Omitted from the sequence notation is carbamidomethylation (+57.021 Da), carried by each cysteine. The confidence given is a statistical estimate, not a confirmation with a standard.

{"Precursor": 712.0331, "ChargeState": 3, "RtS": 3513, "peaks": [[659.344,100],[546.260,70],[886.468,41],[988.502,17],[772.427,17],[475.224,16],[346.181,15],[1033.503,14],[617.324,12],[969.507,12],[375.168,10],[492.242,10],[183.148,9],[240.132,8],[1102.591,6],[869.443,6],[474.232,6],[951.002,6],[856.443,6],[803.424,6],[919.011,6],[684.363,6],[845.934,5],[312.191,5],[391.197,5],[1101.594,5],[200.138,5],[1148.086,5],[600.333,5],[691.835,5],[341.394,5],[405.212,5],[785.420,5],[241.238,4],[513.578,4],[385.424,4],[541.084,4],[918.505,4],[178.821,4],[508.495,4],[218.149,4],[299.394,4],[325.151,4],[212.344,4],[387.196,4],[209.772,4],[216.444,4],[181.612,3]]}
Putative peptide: EKFSPLTANLM[+15.9949]NLLAENGR, probability 99%
Chemical formula: C92H152N26O30S
Theoretical neutral mass: 2133.0888 Da
Matched intensity: 75%
Cleavages seen: 11 of 18
Protein: ATP synthase peripheral stalk subunit OSCP, mitochondrial (Atp5po, Q9DB20)
Neutral mass: 2133.077 Da
Stretches of unproven order: E1-F3, P5-T7, A8-N9, N17-R19
Fragment matches:
| m/z | ion |
|---|---|
| 659.34 | y6 |
| 546.26 | y5 |
| 886.47 | y8 |
| 988.50 | b9 |
| 772.43 | y7 |
| 475.22 | y4 |
| 346.18 | y3 |
| 1033.50 | y9 |
| 969.51 | y9-CH4SO |
| 375.17 | internal-NLM[+15.9949] |
| 492.24 | b4 |
| 240.13 | b2-H2O |
| 1102.59 | b10 iso1 |
| 869.44 | y8-NH3 |
| 474.23 | b4-H2O |
| 803.42 | b7 |
| 684.36 | b6-H2O |
| 312.19 | internal-PLT |
| 1101.59 | b10 |
| 405.21 | b3 |
| 785.42 | b7-H2O |
| 387.20 | b3-H2O |

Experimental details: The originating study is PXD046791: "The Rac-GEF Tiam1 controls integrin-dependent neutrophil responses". Organism: Mus musculus. The study asks how the Rac-GEF Tiam1 controls neutrophil adhesion, migration and effector responses. Proteins binding nucleotide-free GST-Rac1-G15A were pulled down from fMLP-stimulated wild type and Tiam1 knockout mouse neutrophils and identified by mass spectrometry. Experimental condition: material: neutrophils; treatment: fMLP; bait GST-Rac1-G15A; extract: GST-Rac1-G15A pull-down, high-pH reversed-phase fractions. Digestion: trypsin. Instrument: Orbitrap Fusion Lumos, HCD.